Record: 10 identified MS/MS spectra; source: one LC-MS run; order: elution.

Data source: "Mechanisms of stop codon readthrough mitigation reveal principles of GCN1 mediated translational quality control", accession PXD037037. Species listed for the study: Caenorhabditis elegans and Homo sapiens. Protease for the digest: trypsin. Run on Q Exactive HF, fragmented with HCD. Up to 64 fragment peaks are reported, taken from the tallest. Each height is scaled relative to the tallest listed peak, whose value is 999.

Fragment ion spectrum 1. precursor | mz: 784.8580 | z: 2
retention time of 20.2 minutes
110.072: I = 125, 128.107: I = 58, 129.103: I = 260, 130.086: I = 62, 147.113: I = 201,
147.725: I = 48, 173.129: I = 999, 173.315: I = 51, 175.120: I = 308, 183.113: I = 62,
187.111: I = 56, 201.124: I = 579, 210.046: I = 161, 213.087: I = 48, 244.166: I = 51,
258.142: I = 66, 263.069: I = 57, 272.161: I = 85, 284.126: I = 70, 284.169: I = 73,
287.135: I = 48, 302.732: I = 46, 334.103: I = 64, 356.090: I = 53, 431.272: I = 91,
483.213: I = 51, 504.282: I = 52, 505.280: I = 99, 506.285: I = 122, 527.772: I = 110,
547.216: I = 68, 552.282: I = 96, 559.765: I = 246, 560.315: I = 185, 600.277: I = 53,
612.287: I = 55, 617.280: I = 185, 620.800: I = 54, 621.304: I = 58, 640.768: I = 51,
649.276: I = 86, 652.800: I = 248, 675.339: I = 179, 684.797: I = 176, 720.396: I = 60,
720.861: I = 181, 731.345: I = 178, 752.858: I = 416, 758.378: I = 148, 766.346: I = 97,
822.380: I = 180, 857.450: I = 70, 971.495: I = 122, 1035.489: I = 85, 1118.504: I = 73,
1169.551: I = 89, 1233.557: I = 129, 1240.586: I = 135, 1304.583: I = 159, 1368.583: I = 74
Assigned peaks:
147.113: y1 +K
431.272: y3 +QR
560.315: y4 +E
675.339: y5 +D
822.380: y6 +M[Oxidation]
1035.489: y8 +NV
649.276: y10^2 +DM[Oxidation]
1368.583: y11 +A
684.797: y11^2
201.124: b2 +TV
272.161: b3 +A
129.103: y1-H2O
130.086: y1-NH3
758.378: y6-CH4SO
857.450: y7-CH4SO
971.495: y8-CH4SO
1233.557: y10-CH4SO
617.280: y10-CH4SO^2
640.768: y10-NH3^2
1304.583: y11-CH4SO
652.800: y11-CH4SO^2
183.113: b2-H2O
173.129: a2
244.166: a3
752.858: p-CH4SO^2
Proposed sequence: TVADM[Oxidation]NVM[Oxidation]DEQRK
Confidence in the match: very high, 99%
Mass error: +2.8 ppm; Matched intensity: 60%; Cleavages seen: 8 of 12; Precursor neutral mass: 1567.701 Da; Residues whose order the peaks leave open: T1-V2, D4-M5, N6-V7, Q11-R12

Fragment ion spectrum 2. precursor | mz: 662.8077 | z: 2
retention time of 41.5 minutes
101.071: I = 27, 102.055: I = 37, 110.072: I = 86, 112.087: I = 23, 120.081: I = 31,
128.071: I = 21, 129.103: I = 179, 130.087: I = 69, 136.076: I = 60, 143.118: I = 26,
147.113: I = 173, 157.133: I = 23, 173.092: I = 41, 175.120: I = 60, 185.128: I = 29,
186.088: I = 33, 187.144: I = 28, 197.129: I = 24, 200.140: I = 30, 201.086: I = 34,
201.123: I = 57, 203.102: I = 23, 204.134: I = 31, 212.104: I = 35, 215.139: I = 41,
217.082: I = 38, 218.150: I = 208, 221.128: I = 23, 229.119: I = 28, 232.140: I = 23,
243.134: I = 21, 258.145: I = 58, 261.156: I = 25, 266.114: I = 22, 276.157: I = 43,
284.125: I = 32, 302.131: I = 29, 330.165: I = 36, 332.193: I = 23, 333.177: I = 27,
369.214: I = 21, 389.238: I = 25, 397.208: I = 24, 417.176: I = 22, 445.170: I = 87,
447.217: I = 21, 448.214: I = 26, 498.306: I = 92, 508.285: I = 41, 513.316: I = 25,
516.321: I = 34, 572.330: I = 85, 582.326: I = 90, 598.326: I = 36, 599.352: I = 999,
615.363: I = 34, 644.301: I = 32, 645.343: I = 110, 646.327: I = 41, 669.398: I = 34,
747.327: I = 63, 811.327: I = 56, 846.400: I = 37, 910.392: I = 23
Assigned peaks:
175.120: y1 +R
232.140: y2 +G
448.214: y4 +SE
811.327: y7 +TM[Oxidation]D
910.392: y8 +V
201.086: b2 +EA
302.131: b3 +T
747.327: y7-CH4SO
284.125: b3-H2O
397.208: b4-H2O
102.055: a1
173.092: a2
112.087: imm. R-NH3
Proposed sequence: EATLVTM[Oxidation]DSEGR
Confidence in the match: high, 90%
Mass error: +2.4 ppm; Matched intensity: 12%; Cleavages seen: 7 of 11; Precursor neutral mass: 1323.601 Da; Residues whose order the peaks leave open: E1-A2, T6-D8, S9-E10

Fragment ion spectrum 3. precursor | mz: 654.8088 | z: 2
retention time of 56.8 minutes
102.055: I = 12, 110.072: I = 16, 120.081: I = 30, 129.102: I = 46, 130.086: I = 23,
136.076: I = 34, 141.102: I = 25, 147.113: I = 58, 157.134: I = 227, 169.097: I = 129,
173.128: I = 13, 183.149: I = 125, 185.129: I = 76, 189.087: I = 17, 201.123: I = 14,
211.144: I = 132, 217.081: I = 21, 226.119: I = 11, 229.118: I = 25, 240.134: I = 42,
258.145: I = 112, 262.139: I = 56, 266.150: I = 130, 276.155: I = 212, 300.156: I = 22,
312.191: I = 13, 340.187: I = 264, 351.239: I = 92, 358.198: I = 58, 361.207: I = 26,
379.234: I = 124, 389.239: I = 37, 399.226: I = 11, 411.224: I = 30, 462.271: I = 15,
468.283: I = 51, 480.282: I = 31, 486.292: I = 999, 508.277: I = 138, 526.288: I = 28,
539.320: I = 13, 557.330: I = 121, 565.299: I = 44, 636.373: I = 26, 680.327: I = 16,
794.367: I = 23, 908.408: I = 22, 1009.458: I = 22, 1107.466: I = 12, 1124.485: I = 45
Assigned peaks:
147.113: y1 +K
262.139: y2 +D
361.207: y3 +V
508.277: y4 +F
565.299: y5 +G
680.327: y6 +D
794.367: y7 +N
908.408: y8 +N
1009.458: y9 +T
1124.485: y10 +D
185.129: b2 +AL
300.156: b3 +D
129.102: y1-H2O
130.086: y1-NH3
1107.466: y10-NH3
157.134: a2
120.081: imm. F
Proposed sequence: ALDTNNDGFVDK
Confidence in the match: very high, 99%
Mass error: +2.8 ppm; Matched intensity: 23%; Cleavages seen: 10 of 11; Protein match: EF-hand domain-containing protein (calu-2, Q9TYS8); Location: 56-67; Species: Caenorhabditis elegans; Precursor neutral mass: 1307.603 Da; Residues whose order the peaks leave open: A1-L2

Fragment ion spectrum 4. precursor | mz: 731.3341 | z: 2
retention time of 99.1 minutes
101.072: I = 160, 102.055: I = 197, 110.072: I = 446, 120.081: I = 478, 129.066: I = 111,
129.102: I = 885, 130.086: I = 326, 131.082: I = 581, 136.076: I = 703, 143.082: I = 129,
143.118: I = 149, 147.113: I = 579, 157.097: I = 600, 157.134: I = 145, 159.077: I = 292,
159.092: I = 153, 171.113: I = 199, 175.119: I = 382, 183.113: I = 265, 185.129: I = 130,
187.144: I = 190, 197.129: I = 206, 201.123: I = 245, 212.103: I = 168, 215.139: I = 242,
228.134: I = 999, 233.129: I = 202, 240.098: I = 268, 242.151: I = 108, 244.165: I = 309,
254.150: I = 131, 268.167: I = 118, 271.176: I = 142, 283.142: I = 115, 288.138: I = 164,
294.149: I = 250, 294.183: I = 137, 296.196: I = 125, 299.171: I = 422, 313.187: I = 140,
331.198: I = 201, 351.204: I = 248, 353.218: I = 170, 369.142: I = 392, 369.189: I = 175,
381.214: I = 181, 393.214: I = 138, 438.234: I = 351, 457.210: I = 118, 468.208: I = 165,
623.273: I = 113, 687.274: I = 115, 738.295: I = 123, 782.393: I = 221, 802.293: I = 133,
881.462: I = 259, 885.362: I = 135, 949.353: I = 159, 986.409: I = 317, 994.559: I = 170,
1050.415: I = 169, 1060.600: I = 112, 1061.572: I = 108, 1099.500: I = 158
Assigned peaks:
147.113: y1 +K
294.149: y2 +M[Oxidation]
457.210: y3 +Y
802.293: y6 +DDD
949.353: y7 +F
1050.415: y8 +T
157.097: b2 +GV
228.134: b3 +A
299.171: b4 +A
130.086: y1-NH3
393.214: y3-CH4SO
738.295: y6-CH4SO
885.362: y7-CH4SO
986.409: y8-CH4SO
1099.500: y9-CH4SO
129.102: a2
271.176: a4
242.151: int(VAA)
120.081: imm. F
136.076: imm. Y
Proposed sequence: GVAALTFDDDYM[Oxidation]K
Confidence in the match: very high, 99%
Mass error: +2.9 ppm; Matched intensity: 43%; Cleavages seen: 9 of 12; Protein match: Vacuolar protein sorting-associated protein 13 (vps-13a, Q94010); Location: 2970-2982; Species: Caenorhabditis elegans; Precursor neutral mass: 1460.654 Da; Residues whose order the peaks leave open: G1-V2

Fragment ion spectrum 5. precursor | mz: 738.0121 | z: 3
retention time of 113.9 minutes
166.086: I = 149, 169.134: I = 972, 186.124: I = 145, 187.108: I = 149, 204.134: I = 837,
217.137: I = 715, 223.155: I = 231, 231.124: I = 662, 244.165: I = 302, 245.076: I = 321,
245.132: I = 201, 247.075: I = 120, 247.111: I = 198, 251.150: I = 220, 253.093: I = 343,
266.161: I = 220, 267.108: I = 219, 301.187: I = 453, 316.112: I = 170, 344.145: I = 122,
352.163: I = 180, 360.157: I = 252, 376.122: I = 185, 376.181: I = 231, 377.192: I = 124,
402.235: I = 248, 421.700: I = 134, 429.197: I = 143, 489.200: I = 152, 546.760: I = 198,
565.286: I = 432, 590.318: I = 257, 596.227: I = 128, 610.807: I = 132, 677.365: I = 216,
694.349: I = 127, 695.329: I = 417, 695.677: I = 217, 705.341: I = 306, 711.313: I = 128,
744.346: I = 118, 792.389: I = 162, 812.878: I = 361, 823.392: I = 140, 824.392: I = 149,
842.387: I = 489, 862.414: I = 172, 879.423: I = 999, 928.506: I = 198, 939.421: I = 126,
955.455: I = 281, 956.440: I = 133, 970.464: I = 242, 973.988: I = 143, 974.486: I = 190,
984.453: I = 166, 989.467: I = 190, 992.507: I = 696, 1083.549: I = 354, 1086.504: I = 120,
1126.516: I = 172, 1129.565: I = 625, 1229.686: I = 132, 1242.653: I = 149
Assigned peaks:
204.134: y2 +GK
376.181: y4 +GD
590.318: y6 +TL
705.341: y7 +D
842.387: y8 +H
421.700: y8^2
989.467: y9 +F
1126.516: y10 +H
744.346: y13^2 +DVF
812.878: y14^2 +H
862.414: y15^2 +V
984.453: y17^2 +DE
245.132: b2 +LM
360.157: b3 +D
489.200: b4 +E
939.421: b8
1086.504: b9 +F
186.124: y2-H2O
187.108: y2-NH3
824.392: y8-H2O
217.137: a2
344.145: int(DEV)
352.163: int(VHD)
Proposed sequence: LMDEVHDVFHFHDTLGDGK
Confidence in the match: very high, 99%
Mass error: +4.1 ppm; Matched intensity: 33%; Cleavages seen: 13 of 18; Protein match: EF-hand domain-containing protein (mlc-7, Q69Z12); Location: 6-24; Species: Caenorhabditis elegans; Precursor neutral mass: 2211.014 Da; Residues whose order the peaks leave open: L1-M2, D7-V8, T14-L15, G16-D17, G18-K19

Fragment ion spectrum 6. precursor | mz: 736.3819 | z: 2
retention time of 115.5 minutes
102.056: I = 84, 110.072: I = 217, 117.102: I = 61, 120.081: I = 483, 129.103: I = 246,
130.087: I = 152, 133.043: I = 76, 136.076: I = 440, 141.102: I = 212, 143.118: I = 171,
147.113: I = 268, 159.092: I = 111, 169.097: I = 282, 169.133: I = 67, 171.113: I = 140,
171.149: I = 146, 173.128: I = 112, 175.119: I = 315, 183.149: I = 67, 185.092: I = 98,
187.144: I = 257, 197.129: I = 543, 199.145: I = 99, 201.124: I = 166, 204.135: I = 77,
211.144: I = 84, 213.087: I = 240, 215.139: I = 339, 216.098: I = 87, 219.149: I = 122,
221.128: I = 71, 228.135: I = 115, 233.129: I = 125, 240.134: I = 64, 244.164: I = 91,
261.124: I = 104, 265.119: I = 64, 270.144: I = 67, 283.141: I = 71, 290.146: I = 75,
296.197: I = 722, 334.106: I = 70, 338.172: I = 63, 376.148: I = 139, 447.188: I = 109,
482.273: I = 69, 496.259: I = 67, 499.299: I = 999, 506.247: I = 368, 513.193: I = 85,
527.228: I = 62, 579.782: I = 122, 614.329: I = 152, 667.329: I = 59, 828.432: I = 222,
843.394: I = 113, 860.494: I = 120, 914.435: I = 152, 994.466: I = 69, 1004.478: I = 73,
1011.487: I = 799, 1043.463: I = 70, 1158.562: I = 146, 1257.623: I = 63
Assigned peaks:
175.119: y1 +R
499.299: y4 +PLN
614.329: y5 +D
843.394: y7 +ND
914.435: y8 +A
1011.487: y9 +P
506.247: y9^2
1158.562: y10 +F
579.782: y10^2
1257.623: y11 +V
215.139: b2 +IT
482.273: y4-NH3
994.466: y9-NH3
197.129: b2-H2O
296.197: b3-H2O
187.144: a2
141.102: int(PA-CO)
169.097: int(PA)
173.128: int(TV-CO)
183.149: int(PL-CO)
185.092: int(DP-CO)
201.124: int(TV)
211.144: int(PL)
213.087: int(DP)
228.135: int(LN)
283.141: int(PAN)
513.193: int(PANDD)
120.081: imm. F
Proposed sequence: ITVFPANDDPLNR
Confidence in the match: very high, 99%
Mass error: +1.7 ppm; Matched intensity: 63%; Cleavages seen: 8 of 12; Protein match: UPF0375 protein Y45F10C.4 (Y45F10C.4, O45944); Location: 71-83; Species: Caenorhabditis elegans; Precursor neutral mass: 1470.749 Da; Residues whose order the peaks leave open: I1-T2, N7-D8, P10-N12

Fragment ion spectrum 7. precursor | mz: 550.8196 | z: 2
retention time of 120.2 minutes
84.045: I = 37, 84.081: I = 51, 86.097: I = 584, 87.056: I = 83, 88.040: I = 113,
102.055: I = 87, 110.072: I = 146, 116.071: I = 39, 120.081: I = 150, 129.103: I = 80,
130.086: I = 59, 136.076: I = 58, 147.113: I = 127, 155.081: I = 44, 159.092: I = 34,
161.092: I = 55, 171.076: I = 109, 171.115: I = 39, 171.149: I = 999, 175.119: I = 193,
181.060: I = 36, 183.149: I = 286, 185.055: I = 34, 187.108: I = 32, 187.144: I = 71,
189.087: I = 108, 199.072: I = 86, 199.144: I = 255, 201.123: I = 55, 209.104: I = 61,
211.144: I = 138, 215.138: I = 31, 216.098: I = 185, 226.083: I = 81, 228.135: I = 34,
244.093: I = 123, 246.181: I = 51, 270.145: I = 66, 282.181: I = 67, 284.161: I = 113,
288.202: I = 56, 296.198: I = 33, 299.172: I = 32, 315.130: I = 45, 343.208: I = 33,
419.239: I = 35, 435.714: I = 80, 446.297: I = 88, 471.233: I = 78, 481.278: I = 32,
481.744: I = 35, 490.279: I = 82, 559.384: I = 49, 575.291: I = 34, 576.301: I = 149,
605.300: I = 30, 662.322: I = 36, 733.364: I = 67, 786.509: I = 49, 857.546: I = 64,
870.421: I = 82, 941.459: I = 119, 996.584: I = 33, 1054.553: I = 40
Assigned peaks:
147.113: y1 +K
246.181: y2 +V
446.297: y4 +SL
559.384: y5 +L
786.509: y7 +NL
857.546: y8 +A
244.093: b2 +NE
315.130: b3 +A
129.103: y1-H2O
130.086: y1-NH3
226.083: b2-H2O
87.056: a1
216.098: a2
299.172: int(ANL)
84.045: imm. E-H2O
84.081: imm. K-NH3
86.097: imm. L/I
102.055: imm. E
Proposed sequence: NEANLLSLVK
Confidence in the match: very high, 99%
Mass error: +0.8 ppm; Matched intensity: 29%; Cleavages seen: 6 of 9; Protein match: L-xylulose reductase (dhs-21, Q21929); Location: 42-51; Species: Caenorhabditis elegans; Precursor neutral mass: 1099.625 Da; Residues whose order the peaks leave open: N1-E2, N4-L5, S7-L8

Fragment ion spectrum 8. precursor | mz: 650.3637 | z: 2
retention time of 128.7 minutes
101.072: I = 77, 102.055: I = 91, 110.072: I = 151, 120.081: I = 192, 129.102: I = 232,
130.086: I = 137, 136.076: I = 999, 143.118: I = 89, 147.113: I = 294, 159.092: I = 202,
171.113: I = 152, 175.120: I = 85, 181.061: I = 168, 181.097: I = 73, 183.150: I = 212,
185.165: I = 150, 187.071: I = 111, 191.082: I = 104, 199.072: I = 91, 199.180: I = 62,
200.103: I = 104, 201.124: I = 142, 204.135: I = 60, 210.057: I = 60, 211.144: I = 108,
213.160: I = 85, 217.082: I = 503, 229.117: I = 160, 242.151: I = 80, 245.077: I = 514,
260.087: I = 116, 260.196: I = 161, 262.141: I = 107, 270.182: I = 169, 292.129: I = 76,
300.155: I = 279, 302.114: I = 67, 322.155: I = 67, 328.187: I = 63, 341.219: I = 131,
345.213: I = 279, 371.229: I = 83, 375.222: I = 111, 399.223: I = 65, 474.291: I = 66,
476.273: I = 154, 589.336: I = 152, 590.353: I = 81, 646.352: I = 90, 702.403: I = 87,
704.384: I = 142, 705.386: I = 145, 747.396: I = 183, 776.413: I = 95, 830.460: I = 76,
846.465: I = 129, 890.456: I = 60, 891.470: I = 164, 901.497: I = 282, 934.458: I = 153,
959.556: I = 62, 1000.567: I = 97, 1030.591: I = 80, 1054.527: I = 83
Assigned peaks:
147.113: y1 +K
262.141: y2 +D
375.222: y3 +L
474.291: y4 +V
702.403: y6 +ID
830.460: y7 +Q
901.497: y8 +A
1000.567: y9 +V
187.071: b2 +AD
300.155: b3 +I
399.223: b4 +V
129.102: y1-H2O
130.086: y1-NH3
371.229: a4
101.072: imm. Q
Proposed sequence: ADIVAQIDVLDK
Confidence in the match: very high, 99%
Mass error: +3.6 ppm; Matched intensity: 22%; Cleavages seen: 9 of 11; Protein match: Nuclear anchorage protein 1 (anc-1, Q9N4M4); Location: 2753-2764; Species: Caenorhabditis elegans; Precursor neutral mass: 1298.713 Da; Residues whose order the peaks leave open: A1-D2, I7-D8
Probable second peptide in the scan: GLVALVTGGASGLGK [z=2] - b2 171.113, y2 204.135, b3 270.182, b4 341.219, y8 646.352, y9 747.396, y10 846.465, y11 959.556, y12 1030.591

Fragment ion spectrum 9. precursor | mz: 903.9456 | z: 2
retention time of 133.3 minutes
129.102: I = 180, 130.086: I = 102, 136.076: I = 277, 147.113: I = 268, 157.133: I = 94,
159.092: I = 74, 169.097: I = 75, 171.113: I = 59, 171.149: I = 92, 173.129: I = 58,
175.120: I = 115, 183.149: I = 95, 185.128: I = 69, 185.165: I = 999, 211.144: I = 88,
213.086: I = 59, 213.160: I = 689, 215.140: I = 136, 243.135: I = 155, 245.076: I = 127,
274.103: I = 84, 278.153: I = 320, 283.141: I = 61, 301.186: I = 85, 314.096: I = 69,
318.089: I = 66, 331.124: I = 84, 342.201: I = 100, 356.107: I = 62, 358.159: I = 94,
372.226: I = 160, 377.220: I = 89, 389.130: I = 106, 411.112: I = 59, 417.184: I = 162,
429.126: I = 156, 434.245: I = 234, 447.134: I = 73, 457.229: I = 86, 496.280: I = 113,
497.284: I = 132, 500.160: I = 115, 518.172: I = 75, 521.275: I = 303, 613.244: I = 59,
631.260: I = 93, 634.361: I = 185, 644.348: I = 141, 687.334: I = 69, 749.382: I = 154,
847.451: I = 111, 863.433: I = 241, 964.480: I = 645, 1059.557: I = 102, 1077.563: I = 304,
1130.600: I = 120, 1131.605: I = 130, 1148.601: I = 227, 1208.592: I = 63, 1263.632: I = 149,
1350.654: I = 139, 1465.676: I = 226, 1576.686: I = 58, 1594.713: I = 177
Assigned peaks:
147.113: y1 +K
278.153: y2 +M
377.220: y3 +V
434.245: y4 +G
521.275: y5 +S
634.361: y6 +L
749.382: y7 +D
863.433: y8 +N
964.480: y9 +T
1077.563: y10 +L
1148.601: y11 +A
1263.632: y12 +D
1350.654: y13 +S
1465.676: y14 +D
1594.713: y15 +E
213.160: b2 +VL
342.201: b3 +E
457.229: b4 +D
129.102: y1-H2O
130.086: y1-NH3
1059.557: y10-H2O
1130.600: y11-H2O
1576.686: y15-H2O
185.165: a2
157.133: int(AL-CO)
185.128: int(AL)
215.140: int(LT)
243.135: int(LE)
245.076: int(ED)
274.103: int(SDA)
331.124: int(TND)
358.159: int(LED)
389.130: int(DSDA)
447.134: int(EDSD)
1131.605: y11-H2O iso1
Proposed sequence: VLEDSDALTNDLSGVMK
Confidence in the match: very high, 99%
Mass error: +2.7 ppm; Matched intensity: 72%; Cleavages seen: 15 of 16; Protein match: Spectrin beta chain (unc-70, E0AHA7); Location: 1036-1052; Species: Caenorhabditis elegans; Precursor neutral mass: 1805.877 Da; Residues whose order the peaks leave open: V1-L2

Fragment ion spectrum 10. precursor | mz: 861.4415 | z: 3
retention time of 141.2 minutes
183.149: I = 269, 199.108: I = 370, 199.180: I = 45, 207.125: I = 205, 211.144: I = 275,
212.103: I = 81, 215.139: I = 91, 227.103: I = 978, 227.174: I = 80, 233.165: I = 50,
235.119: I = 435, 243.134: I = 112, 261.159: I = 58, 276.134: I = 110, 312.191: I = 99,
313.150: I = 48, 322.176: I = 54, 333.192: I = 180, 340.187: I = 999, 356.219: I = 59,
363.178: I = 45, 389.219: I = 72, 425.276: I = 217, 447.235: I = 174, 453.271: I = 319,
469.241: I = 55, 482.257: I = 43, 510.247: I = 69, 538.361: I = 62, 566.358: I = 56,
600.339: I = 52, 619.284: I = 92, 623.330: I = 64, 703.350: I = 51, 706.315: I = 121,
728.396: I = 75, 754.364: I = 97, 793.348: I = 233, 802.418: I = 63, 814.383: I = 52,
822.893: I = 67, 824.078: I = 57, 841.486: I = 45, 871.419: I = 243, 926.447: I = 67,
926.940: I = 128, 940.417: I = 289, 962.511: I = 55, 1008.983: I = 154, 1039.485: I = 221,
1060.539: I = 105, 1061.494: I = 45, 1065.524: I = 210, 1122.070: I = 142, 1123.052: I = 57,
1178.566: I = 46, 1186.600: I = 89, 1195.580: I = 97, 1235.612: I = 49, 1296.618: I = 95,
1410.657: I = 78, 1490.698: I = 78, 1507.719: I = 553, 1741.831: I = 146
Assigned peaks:
333.192: y2 +WK
447.235: y3 +N
619.284: y5 +GD
706.315: y6 +S
793.348: y7 +S
940.417: y8 +F
1039.485: y9 +V
1195.580: y11 +GV
1296.618: y12 +T
1410.657: y13 +N
1507.719: y14 +P
754.364: y14^2
822.893: y15^2 +H
1741.831: y16 +P
871.419: y16^2
1008.983: y18^2 +FQ
1065.524: y19^2 +L
1122.070: y20^2 +I
211.144: b2 +LP
340.187: b3 +E
453.271: b4 +I
566.358: b5 +L
841.486: b7 +FQ
1490.698: y14-NH3
814.383: y15-NH3^2
926.447: y17-H2O^2
926.940: y17-NH3^2
322.176: b3-H2O
183.149: a2
312.191: a3
425.276: a4
538.361: a5
199.108: int(PE-CO)
199.180: int(IL-CO)
207.125: int(PH-CO)
212.103: int(PN)
215.139: int(EI-CO)
227.103: int(PE)
227.174: int(IL)
233.165: int(LF-CO)
235.119: int(PH)
243.134: int(EI)
261.159: int(LF)
276.134: int(FQ)
313.150: int(PNT)
356.219: int(EIL)
363.178: int(QPH)
389.219: int(LFQ)
469.241: int(PNTGV)
510.247: int(FQPH)
600.339: int(PEILF)
728.396: int(PEILFQ)
Proposed sequence: LPEILFQPHPNTGVVFSSGDNWK
Confidence in the match: very high, 99%
Mass error: +2.4 ppm; Matched intensity: 93%; Cleavages seen: 17 of 22; Protein match: CYtochrome P450 family (cyp-14a5, Q27531); Location: 97-119; Species: Caenorhabditis elegans; Precursor neutral mass: 2581.303 Da; Residues whose order the peaks leave open: L1-P2, F6-Q7, G13-V14, G19-D20, W22-K23